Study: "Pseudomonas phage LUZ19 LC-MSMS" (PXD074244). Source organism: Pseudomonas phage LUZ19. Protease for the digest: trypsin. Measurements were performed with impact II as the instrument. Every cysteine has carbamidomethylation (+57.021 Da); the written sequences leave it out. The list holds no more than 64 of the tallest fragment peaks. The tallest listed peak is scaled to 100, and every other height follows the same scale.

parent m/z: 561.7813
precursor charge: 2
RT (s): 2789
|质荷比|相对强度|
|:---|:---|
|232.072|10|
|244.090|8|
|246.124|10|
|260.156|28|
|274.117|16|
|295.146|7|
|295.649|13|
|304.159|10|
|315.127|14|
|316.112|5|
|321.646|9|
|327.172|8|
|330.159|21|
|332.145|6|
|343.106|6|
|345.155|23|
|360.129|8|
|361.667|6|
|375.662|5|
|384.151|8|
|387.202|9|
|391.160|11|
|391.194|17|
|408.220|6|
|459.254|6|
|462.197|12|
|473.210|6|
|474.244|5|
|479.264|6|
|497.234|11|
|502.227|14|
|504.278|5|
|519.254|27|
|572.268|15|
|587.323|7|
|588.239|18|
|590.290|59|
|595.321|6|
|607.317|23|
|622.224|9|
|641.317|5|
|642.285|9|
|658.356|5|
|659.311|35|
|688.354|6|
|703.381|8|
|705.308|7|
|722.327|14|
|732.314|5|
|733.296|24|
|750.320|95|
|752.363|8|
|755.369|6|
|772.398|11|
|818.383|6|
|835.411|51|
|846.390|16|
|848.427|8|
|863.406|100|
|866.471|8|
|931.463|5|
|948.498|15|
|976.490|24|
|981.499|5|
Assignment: KFDQACLIQ
Confidence: 98%
Close rivals: n/a
Chemical formula: C49H79N13O15S | Calculated mass: 1121.5539 Da | Matched intensity: 64% | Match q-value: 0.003 | From protein: Major capsid protein (gp32, A9J7B7) | Measured neutral mass: 1121.548 Da | Peptide ends: one end was not made by the enzyme | Residues the ladder does not order: K1-D3
Peak identities: 232.07 int AC, 244.09 int DQ, 260.16 y2, 295.65 b5(2+), 315.13 int DQA, 345.16 int ACL, 360.13 int QAC, 375.66 b6(2+), 387.20 int CLI, 391.16 int FDQ, 391.19 b3, 462.20 int FDQA, 502.23 b4-NH3, 519.25 b4, 572.27 b5-H2O, 590.29 b5, 722.33 a6, 732.31 b6-H2O, 733.30 b6-NH3, 750.32 b6, 835.41 a7, 846.39 b7-NH3, 863.41 b7, 948.50 a8, 976.49 b8